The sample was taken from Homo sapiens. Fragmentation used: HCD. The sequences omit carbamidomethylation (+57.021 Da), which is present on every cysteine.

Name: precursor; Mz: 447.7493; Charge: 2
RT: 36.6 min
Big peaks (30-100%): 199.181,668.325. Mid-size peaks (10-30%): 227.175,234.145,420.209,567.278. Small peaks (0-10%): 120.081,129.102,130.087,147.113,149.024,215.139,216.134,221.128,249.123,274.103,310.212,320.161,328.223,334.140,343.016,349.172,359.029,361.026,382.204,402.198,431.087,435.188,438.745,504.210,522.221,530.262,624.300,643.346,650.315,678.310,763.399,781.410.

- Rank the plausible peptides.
  * LITFADSK | near certain, 99%

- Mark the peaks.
  Imm-F 120.081; y1-H2O 129.102; y1-NH3 130.087; y1 147.113; a2 199.181; internal IT 215.139; y2-H2O 216.134; internal TF-CO 221.128; b2 227.175; y2 234.145; internal TF 249.123; internal ADS 274.103; b3-H2O 310.212; internal TFA 320.161; b3 328.223; internal FAD 334.140; y3 349.172; y7-H2O++ 382.204; y4-H2O 402.198; y4 420.209; internal TFAD 435.188; precursor-H2O++ 438.745; y5 567.278; b6-H2O 643.346; y6-H2O 650.315; y6 668.325; y7-H2O 763.399; y7 781.410